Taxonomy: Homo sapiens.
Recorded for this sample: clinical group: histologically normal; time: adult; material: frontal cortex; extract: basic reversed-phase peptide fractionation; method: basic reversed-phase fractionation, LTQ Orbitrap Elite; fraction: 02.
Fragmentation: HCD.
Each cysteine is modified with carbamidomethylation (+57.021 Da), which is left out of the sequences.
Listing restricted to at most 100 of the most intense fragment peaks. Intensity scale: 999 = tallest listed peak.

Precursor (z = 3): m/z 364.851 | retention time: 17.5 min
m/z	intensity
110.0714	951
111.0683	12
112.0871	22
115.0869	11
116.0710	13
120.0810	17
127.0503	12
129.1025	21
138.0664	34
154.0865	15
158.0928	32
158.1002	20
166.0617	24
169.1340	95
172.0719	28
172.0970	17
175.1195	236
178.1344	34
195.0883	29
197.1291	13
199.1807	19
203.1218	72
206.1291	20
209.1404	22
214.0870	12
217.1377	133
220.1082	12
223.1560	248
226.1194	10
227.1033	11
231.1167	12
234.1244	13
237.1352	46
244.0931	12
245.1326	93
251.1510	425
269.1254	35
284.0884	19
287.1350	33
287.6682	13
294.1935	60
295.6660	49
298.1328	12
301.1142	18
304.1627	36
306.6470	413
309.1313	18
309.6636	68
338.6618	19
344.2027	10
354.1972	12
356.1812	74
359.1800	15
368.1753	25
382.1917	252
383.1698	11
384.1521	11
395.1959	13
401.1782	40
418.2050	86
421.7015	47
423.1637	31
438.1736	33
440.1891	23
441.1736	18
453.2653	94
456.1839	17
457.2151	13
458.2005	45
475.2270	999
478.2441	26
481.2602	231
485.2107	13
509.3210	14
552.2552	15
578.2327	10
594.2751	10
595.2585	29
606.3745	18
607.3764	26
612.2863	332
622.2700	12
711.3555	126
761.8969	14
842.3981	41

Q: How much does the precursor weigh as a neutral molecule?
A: 1091.531 Da [(m/z − 1.00728) × 3].

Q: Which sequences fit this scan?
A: {"HLMVHGNER": "99%"}

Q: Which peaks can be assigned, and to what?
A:
- 110.0714: Imm-H
- 112.0871: Imm-R-NH3
- 158.0928: y1-NH3
- 172.0719: int(GN)
- 175.1195: y1
- 195.0883: int(HG)
- 203.1218: int(MV-CO)
- 209.1404: int(VH-CO)
- 217.1377: int(LM-CO)
- 223.1560: a2
- 231.1167: int(MV)
- 237.1352: int(VH)
- 244.0931: int(NE)
- 245.1326: int(LM)
- 251.1510: b2
- 287.1350: y2-NH3
- 298.1328: y5-NH3^2
- 301.1142: int(GNE)
- 304.1627: y2
- 306.6470: y5^2
- 309.1313: int(HGN)
- 309.6636: b5^2
- 344.2027: int(LMV)
- 354.1972: a3
- 356.1812: y6^2
- 359.1800: precursor-NH3^3
- 368.1753: int(MVH)
- 382.1917: b3
- 395.1959: b7^2
- 401.1782: y3-NH3
- 418.2050: y3
- 421.7015: y7^2
- 438.1736: int(HGNE)
- 453.2653: a4
- 457.2151: y4-H2O
- 458.2005: y4-NH3
- 475.2270: y4
- 478.2441: y8^2
- 481.2602: b4
- 594.2751: y5-H2O
- 595.2585: y5-NH3
- 612.2863: y5
- 711.3555: y6
- 842.3981: y7

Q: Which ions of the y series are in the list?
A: y1, y2, y3, y4, y5, y6, y7 and y8.